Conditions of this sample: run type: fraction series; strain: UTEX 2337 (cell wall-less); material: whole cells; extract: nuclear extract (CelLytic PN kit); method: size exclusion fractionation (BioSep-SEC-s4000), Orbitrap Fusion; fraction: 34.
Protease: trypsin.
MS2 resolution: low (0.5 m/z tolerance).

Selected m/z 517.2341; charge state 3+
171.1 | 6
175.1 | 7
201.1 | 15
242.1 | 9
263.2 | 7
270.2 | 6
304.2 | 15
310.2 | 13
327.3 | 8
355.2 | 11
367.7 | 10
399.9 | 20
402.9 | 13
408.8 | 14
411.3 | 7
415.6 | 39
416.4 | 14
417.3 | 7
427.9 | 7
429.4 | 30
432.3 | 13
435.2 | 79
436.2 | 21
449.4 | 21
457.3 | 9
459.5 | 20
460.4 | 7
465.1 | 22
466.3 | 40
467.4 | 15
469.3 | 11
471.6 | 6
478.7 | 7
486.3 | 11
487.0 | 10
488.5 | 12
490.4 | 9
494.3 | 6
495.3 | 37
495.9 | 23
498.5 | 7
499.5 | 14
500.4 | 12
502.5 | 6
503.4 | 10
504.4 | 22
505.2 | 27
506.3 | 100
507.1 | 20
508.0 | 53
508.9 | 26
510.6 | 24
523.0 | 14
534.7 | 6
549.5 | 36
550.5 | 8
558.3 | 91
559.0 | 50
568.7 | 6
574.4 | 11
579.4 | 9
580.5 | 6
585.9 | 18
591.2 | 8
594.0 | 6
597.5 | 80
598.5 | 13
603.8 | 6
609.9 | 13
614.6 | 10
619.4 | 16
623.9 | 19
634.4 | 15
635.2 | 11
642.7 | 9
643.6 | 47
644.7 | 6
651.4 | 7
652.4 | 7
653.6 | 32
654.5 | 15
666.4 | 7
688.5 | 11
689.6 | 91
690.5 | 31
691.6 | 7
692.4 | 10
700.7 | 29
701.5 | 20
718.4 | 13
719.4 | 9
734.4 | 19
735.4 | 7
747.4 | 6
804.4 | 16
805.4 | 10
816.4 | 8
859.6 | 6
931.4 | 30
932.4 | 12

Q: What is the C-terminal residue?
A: Arginine, R.

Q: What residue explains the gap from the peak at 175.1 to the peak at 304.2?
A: Between the peaks lies a gap of 129.1, matching glutamate (E), for which the residue mass is 129.0.

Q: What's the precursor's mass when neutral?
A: The value is 1548.680 Da, the product of (m/z − 1.00728) and 3.

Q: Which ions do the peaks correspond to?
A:
| m/z | ion |
|---|---|
| 506.3 | y4 |
| 558.3 | b10²⁺ |
| 435.2 | y3 |
| 466.3 | b8²⁺ |
| 549.5 | b10-H2O²⁺ |
| 931.4 | b8 |
| 436.2 | y3 iso1 |
| 449.4 | y7²⁺ |
| 507.1 | y4 iso1 |
| 734.4 | y6 |
| 623.9 | b11²⁺ |
| 619.4 | y5 |
| 304.2 | y2 |
| 408.8 | b7²⁺ |
| 523.0 | b9²⁺ |
| 932.4 | b8 iso1 |
| 469.3 | b4 |
| 688.5 | b12²⁺ |
| 367.7 | y6²⁺ |
| 816.4 | b7 |
| 327.3 | b6²⁺ |
| 735.4 | y6 iso1 |
| 175.1 | y1 |

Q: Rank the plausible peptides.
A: THTEPSYDLAMER
Certainty: very high, 99%
Other contenders: none